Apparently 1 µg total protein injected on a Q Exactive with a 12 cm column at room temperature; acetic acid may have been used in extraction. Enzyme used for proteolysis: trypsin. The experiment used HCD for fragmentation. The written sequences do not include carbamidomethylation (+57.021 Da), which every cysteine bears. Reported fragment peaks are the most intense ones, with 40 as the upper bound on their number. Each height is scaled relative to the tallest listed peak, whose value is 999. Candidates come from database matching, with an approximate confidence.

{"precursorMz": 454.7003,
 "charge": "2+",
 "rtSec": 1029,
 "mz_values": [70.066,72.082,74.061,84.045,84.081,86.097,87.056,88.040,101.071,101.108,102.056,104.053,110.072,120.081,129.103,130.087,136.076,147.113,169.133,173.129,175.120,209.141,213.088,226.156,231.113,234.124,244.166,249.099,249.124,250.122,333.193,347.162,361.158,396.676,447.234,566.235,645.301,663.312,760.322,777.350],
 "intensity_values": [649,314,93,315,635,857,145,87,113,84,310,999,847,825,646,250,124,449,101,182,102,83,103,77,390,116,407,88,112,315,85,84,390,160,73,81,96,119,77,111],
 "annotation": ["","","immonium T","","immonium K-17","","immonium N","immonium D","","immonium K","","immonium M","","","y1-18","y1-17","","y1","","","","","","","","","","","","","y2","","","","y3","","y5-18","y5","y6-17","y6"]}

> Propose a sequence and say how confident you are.
MNTDNWK (confident)

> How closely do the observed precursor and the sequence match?
Since the calculated m/z is 454.7002, the error works out to +0.3 ppm.